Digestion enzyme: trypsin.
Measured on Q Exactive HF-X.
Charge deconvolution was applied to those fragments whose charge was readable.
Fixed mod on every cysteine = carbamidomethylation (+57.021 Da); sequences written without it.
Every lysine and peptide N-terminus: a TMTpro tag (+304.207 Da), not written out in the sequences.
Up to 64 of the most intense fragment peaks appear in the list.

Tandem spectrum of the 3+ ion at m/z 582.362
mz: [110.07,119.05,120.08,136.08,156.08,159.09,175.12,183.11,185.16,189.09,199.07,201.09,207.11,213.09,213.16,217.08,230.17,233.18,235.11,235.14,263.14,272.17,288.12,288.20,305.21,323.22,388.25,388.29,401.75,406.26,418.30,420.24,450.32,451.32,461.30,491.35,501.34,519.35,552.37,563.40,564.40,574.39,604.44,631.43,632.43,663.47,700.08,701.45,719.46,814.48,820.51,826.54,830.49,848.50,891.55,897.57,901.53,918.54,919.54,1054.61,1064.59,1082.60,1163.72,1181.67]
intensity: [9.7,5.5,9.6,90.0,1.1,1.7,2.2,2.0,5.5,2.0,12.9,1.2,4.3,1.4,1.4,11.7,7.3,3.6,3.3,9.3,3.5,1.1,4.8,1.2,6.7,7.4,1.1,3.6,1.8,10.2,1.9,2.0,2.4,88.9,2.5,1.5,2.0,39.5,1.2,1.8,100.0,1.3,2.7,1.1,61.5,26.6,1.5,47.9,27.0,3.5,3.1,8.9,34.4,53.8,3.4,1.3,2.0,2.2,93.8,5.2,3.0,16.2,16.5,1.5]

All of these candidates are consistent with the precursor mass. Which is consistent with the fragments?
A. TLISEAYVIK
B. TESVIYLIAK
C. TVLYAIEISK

Option A. The matched b and y ions number 13 for A, 2 for B and 2 for C.

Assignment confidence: firm, 99%
Interpreted peaks:
451.32 → y1
564.40 → y2
663.47 → y3
826.54 → y4
897.57 → y5
406.26 → b1
519.35 → b2
632.43 → b3
719.46 → b4
848.50 → b5
919.54 → b6
1082.60 → b7
1181.67 → b8
501.34 → b2-H2O
701.45 → b4-H2O
830.49 → b5-H2O
901.53 → b6-H2O
1064.59 → b7-H2O
491.35 → a2
604.44 → a3
820.51 → a5
891.55 → a6
1054.61 → a7
185.16 → int. VI-CO
189.09 → int. SE-CO
199.07 → int. SE-H2O
201.09 → int. EA
207.11 → int. AY-CO
213.16 → int. VI
217.08 → int. SE
235.11 → int. AY
235.14 → int. YV-CO
263.14 → int. YV
288.12 → int. SEA
136.08 → immonium Y
305.21 → tag ion